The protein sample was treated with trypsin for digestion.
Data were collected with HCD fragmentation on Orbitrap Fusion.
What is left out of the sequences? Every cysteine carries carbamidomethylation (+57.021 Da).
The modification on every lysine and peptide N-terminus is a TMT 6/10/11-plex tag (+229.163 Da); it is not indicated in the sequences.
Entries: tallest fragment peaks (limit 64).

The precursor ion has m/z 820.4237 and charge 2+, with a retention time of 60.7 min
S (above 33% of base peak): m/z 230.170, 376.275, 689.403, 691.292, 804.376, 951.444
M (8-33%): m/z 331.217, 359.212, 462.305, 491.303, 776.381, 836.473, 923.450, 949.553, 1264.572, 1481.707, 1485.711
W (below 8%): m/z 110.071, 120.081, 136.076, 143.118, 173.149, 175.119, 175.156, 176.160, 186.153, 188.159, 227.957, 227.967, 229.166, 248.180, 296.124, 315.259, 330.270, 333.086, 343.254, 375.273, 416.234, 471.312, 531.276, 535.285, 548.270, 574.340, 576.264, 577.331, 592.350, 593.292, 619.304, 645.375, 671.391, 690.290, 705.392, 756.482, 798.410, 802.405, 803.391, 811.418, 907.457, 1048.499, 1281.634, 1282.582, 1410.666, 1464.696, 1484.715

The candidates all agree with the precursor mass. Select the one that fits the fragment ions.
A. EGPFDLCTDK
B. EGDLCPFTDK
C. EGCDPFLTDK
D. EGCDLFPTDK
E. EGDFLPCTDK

Choice D (EGCDLFPTDK).

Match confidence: secure, 99%
Fragment assignments: Imm-F at 120.081; cleaved tag at 230.170; a1 at 331.217; internal GCD at 333.086; b1 at 359.212; y1 at 376.275; b2 at 416.234; y2 at 491.303; a3 at 548.270; y3-H2O at 574.340; b3 at 576.264; y3 at 592.350; y4-H2O at 671.391; y4 at 689.403; b4 at 691.292; a5 at 776.381; b5 at 804.376; precursor-H2O 2+ at 811.418; y5 at 836.473; a6 at 923.450; y6 at 949.553; b6 at 951.444; b7 at 1048.499; b9 at 1264.572; y9 at 1281.634